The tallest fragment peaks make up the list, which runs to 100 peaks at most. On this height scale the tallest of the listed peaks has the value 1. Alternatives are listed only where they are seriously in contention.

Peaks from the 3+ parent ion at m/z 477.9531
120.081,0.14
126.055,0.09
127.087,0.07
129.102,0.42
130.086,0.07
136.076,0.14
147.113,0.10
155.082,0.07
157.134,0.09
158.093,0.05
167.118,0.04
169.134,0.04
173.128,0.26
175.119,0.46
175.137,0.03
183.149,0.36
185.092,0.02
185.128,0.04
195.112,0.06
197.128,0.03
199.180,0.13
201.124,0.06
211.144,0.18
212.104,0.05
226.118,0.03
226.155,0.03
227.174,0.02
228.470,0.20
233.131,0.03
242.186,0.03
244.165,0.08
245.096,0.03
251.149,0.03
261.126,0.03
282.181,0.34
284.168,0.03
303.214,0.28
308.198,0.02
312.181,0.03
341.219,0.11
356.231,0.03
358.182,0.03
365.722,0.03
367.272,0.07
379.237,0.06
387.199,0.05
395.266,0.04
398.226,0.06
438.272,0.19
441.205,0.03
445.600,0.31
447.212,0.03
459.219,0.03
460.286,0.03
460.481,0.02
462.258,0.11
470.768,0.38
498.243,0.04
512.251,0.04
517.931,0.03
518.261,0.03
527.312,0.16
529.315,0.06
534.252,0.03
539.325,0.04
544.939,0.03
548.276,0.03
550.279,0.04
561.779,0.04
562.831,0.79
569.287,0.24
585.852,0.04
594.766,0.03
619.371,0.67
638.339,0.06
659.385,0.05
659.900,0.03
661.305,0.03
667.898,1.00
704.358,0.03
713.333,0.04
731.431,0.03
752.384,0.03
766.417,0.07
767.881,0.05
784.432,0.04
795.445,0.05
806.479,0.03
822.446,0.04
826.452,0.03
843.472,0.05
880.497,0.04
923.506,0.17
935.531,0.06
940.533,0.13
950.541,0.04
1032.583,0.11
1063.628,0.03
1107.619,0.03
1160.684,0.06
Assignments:
mz,ion
175.119,y_1 +R
303.214,y_2 +K
529.315,y_4 +PE
843.472,y_7 +SAR
940.533,y_8 +P
470.768,y_8(2+)
527.312,y_9(2+) +I
562.831,y_10(2+) +A
619.371,y_11(2+) +L
667.898,y_12(2+) +P
445.600,y_12(3+)
195.112,b_2 +PP
308.198,b_3 +L
379.237,b_4 +A
158.093,y_1-17
826.452,y_7-17
923.506,y_8-17
462.258,y_8-17(2+)
1107.619,y_10-17
659.385,y_12-17(2+)
167.118,a_2
157.134,int. LA-28
183.149,int. PL-28
185.092,int. PS
185.128,int. LA
211.144,int. PL
282.181,int. PLA
395.266,int. PLAI
First choice: PPLAIPSARPEKR
Chance of being right: 0.99
Modified residues: none
Theoretical neutral mass: 1430.8358 Da
Share of listed intensity explained: 57%
Cleavages seen: 9 of 12
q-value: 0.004
Source protein: Zinc finger CCCH domain-containing protein 14 (ZC3H14, Q6PJT7)
Order not shown by the fragments: S7-R9, P10-E11

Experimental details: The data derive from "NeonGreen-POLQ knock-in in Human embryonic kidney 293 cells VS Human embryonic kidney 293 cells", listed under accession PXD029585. Source species: Homo sapiens. The sample: strain: HEK-293T; material: nuclear extract; extract: mNeonGreen-Trap immunoprecipitation. Proteolysis was carried out with trypsin. MS/MS on Orbitrap Exploris 480, fragmentation by HCD.